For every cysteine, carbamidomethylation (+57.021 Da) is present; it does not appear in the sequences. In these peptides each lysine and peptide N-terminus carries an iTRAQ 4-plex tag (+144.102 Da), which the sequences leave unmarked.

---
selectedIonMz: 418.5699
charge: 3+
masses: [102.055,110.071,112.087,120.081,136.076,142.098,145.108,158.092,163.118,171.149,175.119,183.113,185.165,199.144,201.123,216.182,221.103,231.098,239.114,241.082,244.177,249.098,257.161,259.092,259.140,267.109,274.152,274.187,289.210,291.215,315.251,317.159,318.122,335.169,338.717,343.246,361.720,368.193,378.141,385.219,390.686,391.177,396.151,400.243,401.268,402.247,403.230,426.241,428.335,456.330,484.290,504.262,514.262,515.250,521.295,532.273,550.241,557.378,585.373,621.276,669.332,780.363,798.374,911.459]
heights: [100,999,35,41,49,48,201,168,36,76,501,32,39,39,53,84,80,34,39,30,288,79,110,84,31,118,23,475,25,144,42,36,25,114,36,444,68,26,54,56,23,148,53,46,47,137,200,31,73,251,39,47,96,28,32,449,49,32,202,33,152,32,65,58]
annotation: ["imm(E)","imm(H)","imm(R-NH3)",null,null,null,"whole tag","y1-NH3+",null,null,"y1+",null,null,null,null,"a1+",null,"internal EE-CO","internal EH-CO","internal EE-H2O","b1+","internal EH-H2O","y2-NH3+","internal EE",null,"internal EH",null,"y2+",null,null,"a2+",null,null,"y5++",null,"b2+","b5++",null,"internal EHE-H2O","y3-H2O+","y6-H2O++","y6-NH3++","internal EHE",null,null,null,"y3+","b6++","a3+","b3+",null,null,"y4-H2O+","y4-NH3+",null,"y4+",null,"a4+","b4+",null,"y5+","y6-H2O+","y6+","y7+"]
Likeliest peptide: VVLEHEEVR - secure, 99%
Modified residues: only the fixed ones
Elemental formula: C52[13C]3H92N15[15N]O17
Monoisotopic mass: 1252.6897 Da
Precursor error: -1.5 ppm
Cleavages seen: 8 of 8
Protein match: Coatomer subunit gamma-1 (Copg1, Q9QZE5)
Protein positions: 480-488
Neutral mass: 1252.688 Da
Order not shown by the fragments: none

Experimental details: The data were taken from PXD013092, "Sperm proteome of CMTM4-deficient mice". The material is from Mus musculus. Sample conditions: material: sperm; itraq mix: Cmtm4 knockout and wild type. Peptides were produced with trypsin as the protease. The mass spectrometer was Q Exactive.